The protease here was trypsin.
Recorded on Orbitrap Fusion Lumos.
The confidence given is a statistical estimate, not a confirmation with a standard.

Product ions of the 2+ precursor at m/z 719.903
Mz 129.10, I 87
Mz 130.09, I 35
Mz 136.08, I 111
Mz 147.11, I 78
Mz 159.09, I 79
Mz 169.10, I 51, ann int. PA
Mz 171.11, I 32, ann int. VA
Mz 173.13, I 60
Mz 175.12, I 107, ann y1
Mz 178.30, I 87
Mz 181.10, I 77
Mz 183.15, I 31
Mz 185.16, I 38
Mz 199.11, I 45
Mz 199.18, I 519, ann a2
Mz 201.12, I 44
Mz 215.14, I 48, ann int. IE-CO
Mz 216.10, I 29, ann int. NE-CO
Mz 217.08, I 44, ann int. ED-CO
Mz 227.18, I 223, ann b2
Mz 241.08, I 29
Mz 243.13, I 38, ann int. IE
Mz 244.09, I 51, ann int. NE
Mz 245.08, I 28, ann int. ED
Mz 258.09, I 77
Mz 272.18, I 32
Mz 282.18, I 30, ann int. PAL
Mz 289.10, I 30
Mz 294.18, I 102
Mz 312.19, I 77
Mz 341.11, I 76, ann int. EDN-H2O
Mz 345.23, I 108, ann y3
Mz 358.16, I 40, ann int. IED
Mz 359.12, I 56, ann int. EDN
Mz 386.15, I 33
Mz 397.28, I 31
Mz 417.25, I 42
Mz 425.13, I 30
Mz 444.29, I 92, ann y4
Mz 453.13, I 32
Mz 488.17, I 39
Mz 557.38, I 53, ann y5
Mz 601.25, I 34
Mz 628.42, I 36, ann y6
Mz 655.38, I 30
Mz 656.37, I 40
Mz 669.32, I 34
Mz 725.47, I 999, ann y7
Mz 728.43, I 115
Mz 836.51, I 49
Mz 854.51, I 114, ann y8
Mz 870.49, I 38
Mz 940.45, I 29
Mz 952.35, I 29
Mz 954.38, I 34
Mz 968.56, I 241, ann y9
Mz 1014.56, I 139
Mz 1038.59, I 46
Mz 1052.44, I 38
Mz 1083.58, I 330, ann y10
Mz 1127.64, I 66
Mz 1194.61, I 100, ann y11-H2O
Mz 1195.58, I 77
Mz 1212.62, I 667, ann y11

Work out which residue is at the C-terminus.
That is arginine (R).

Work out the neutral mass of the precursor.
That works out to 1437.791 Da: (m/z − 1.00728) × 2.

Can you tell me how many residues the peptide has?
A total of 13 residues.

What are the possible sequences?
LIEDNEPALVVAR
P(correct): 0.99

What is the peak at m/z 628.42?
m/z: 628.42 | Ion: y6 | Description: the last 6 residues (ALVVAR), charge 1+